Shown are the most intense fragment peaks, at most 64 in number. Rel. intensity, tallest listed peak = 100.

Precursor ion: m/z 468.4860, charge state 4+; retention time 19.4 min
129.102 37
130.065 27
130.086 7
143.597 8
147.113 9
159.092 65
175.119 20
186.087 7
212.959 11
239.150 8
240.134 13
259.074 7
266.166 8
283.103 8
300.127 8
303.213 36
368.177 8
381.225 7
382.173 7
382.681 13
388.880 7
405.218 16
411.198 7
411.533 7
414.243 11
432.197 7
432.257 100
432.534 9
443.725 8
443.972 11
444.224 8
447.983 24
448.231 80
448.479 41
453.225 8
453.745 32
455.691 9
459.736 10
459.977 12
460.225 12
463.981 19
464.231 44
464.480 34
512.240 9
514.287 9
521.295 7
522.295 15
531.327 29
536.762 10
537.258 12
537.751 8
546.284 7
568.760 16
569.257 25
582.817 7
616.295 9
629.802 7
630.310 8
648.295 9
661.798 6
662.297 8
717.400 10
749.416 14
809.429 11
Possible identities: {"QKEQEHM[+15.9949]INWVEKR": "very high, 99%"}
Mods: oxidation on M7
Molecular formula: C80H127N25O25S
Error: -0.4 ppm
Bonds covered: 7 of 13
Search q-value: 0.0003
Species: Bos taurus
Precursor neutral mass: 1869.915 Da
Order taken from the database: Q1-Q4, E5-H6, M7-N9
Labelled peaks: 143.597 (y2-NH3++); 159.092 (imm(W)); 175.119 (y1); 239.150 (b2-H2O); 240.134 (b2-NH3); 266.166 (y4++); 303.213 (y2); 382.173 (b6-NH3++); 414.243 (y3-H2O); 432.257 (y3); 453.225 (y10+++); 455.691 (b7-NH3++); 463.981 (p-H2O++++); 464.231 (p-NH3++++); 464.480 (p-NH3++++ M+1); 512.240 (b8-NH3++); 514.287 (y8-CH4SO++); 531.327 (y4); 546.284 (y8++); 568.760 (b9-H2O++); 569.257 (b9-NH3++); 661.798 (b10-H2O++); 662.297 (b10-NH3++); 717.400 (y5)

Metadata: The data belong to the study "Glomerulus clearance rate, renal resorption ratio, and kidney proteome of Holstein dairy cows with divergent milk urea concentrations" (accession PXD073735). The sample material stems from Bos taurus. The sample: strain: German Holstein; material: kidney cortex and medulla; medium: total mixed ration, 15% crude protein. The proteins were cleaved with trypsin. Acquisition instrument: Q Exactive HF.